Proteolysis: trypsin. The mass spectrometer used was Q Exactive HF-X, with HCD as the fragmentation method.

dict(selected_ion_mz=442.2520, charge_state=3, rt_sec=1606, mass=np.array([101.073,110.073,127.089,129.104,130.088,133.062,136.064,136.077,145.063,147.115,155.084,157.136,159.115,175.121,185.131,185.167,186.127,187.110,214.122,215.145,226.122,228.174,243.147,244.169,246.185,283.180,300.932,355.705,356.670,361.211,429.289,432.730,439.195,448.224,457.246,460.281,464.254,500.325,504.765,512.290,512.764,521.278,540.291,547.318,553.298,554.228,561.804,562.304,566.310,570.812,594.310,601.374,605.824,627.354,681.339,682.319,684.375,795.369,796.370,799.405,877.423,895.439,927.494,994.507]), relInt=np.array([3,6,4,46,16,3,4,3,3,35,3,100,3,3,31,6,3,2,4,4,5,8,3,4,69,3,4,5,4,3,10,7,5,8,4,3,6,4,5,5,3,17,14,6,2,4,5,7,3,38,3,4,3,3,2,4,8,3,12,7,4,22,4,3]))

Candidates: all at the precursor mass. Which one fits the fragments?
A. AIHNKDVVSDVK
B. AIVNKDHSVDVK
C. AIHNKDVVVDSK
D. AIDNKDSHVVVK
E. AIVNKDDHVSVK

Selected: B, AIVNKDHSVDVK.

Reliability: near certain
Fragment assignments:
| m/z | ion |
|---|---|
| 147.115 | y1 |
| 246.185 | y2 |
| 361.211 | y3 |
| 460.281 | y4 |
| 547.318 | y5 |
| 684.375 | y6 |
| 799.405 | y7 |
| 927.494 | y8 |
| 464.254 | y8²⁺ |
| 521.278 | y9²⁺ |
| 570.812 | y10²⁺ |
| 627.354 | y11²⁺ |
| 185.131 | b2 |
| 540.291 | b10²⁺ |
| 129.104 | y1-H2O |
| 130.088 | y1-NH3 |
| 228.174 | y2-H2O |
| 512.764 | y9-NH3²⁺ |
| 561.804 | y10-H2O²⁺ |
| 562.304 | y10-NH3²⁺ |
| 157.136 | a2 |
| 159.115 | internal-SV-CO |
| 186.127 | internal-VN-CO |
| 187.110 | internal-SV |
| 214.122 | internal-VN |
| 243.147 | internal-NK |
| 457.246 | internal-VNKD |
| 110.073 | imm H |